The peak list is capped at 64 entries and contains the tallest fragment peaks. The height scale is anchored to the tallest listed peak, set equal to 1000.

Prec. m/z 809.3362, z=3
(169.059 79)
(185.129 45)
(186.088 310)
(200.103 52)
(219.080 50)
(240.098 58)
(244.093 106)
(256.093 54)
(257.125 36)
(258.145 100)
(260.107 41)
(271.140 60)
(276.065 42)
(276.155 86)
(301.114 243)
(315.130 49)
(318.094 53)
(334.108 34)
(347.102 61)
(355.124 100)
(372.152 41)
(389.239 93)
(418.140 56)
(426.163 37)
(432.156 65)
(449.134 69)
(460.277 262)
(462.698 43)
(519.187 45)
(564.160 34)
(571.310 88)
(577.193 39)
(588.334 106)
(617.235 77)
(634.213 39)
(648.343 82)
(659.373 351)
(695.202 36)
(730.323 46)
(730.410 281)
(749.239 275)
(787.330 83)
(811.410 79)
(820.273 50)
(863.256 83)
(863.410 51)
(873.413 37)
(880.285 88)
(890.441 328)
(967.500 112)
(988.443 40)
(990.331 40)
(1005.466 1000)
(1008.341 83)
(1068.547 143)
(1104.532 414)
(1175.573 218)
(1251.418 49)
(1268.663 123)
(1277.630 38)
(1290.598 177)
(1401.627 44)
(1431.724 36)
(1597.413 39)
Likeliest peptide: NADMSDDMQQDAVDC(cam)AAQALEK
Confidence: very high, 99%
Formula: C94H152N28O41S3
Explained intensity: 80%
Cleavages seen: 19 of 21
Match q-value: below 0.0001
Assigned peaks: y9+ at 1005.466, y10+ at 1104.532, y6+ at 659.373, y8+ at 890.441, b2+ at 186.088, y7+ at 730.410, b7+ at 749.239, y4+ at 460.277, b3+ at 301.114, y11+ at 1175.573, y12+ at 1290.598, int(QD) at 244.093, y5+ at 588.334, y2-H2O+ at 258.145, y3+ at 389.239, b8+ at 880.285, y5-NH3+ at 571.310, y2+ at 276.155, b8-NH3+ at 863.256, b9+ at 1008.341, b2-NH3+ at 169.059, int(DMSD) at 449.134, b4+ at 432.156, int(DC(cam)A) at 347.102, int(AAQ) at 271.140, int(SDD) at 318.094, int(AQ) at 200.103, int(MS) at 219.080, int(QDA) at 315.130, b11+ at 1251.418, int(AL) at 185.129, b5+ at 519.187, y13-NH3+ at 1401.627, int(DC(cam)) at 276.065, int(MQ) at 260.107, int(QQD) at 372.152, y9-NH3+ at 988.443, b9-H2O+ at 990.331, b6+ at 634.213, y8-NH3+ at 873.413, int(QQ) at 257.125, int(DMS) at 334.108
Further peaks fit a co-eluting peptide: MDNGLIGSHAYSLTGVYPVNYR [z=3] - b4+ at 418.140, y5+ at 648.343, y6+ at 811.410, y8+ at 967.500, y9+ at 1068.547, y11+ at 1268.663, y12+ at 1431.724

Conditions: Sample from Schistosoma mansoni. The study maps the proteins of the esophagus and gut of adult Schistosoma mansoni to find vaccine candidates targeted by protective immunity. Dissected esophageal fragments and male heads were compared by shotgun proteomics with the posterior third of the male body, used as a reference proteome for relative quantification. Proteins were digested with trypsin.